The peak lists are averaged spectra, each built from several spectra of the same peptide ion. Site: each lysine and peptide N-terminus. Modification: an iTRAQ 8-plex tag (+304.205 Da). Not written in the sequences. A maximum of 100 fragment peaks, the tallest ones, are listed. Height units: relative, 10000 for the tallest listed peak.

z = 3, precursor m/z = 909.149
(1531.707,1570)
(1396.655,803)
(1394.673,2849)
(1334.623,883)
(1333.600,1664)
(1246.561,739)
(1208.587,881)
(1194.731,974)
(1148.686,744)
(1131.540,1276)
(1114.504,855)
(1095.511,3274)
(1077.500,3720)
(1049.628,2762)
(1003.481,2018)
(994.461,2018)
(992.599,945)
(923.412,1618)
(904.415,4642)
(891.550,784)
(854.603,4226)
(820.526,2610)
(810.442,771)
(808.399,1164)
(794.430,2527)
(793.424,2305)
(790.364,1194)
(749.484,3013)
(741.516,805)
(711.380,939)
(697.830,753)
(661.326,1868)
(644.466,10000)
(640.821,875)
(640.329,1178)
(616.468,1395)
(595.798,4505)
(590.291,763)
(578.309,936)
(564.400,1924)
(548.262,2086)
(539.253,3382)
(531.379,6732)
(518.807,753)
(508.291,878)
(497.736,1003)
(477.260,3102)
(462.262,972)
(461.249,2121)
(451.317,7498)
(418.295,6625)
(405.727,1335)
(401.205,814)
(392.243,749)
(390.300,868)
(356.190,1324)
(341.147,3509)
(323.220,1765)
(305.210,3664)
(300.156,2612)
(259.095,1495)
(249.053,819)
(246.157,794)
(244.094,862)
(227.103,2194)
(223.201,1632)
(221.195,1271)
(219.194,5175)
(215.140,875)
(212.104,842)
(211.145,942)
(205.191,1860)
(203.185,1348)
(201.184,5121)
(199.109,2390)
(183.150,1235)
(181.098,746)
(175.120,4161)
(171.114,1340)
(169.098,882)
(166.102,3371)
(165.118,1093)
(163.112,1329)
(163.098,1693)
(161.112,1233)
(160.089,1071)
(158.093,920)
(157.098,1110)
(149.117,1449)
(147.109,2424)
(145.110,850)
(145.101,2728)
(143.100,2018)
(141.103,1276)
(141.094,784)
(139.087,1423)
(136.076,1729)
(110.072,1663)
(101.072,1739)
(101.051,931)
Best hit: ILIPLPENPTSDQVNEAESQAR - 99%
Calculated monoisotopic mass: 2724.4237 Da
Bonds covered: 17 of 21
Ions assigned:
644.466 → b3+
531.379 → b2+
418.295 → b1+
904.415 → y8+
854.603 → b5+
175.120 → y1+
305.210 → whole tag
341.147 → int PEN
539.253 → int PENPT
461.249 → y4+
1003.481 → y9+
661.326 → y6+
101.072 → imm Q
1333.600 → y12+
1531.707 → y14+
616.468 → a3+
1131.540 → y10+
790.364 → y7+
1194.731 → b8+
158.093 → y1-NH3+
1334.623 → y12+ isotope
390.300 → a1+
1114.504 → y10-NH3+
741.516 → b4+
246.157 → y2+
590.291 → y5+
1246.561 → y11+

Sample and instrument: This one is from Escherichia coli. Frag. method: HCD.